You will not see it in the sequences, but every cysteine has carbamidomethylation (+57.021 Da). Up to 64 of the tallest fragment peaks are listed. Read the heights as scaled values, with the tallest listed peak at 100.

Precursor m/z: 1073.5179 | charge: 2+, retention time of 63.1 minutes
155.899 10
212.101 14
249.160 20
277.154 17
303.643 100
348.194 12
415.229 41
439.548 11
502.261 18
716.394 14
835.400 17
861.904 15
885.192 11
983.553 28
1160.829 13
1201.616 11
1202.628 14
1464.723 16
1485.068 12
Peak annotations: 415.229 y4 | 502.261 y5 | 716.394 y7 | 983.553 y10 | 1201.616 y12 | 835.400 y16++ | 277.154 b2 | 348.194 b3 | 249.160 a2 | 212.101 int. PN | 1202.628 y12 M+1
Putative peptide: YIAEPSM(ox)HSMPAVTLSPNGK
ID confidence: 80%
Runners-up: YIAEPSMHSM(ox)PAVTLSPNGK, 10%
Source protein: Pre-mRNA-processing factor 17 (CDC40, O60508)
Taxon: Homo sapiens
Precursor neutral mass: 2145.021 Da

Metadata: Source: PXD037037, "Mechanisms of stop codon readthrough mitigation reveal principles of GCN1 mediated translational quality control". Species in the dataset: Caenorhabditis elegans and Homo sapiens. Protein digestion was performed with trypsin. Fragmentation was carried out by HCD, with Q Exactive HF as the instrument.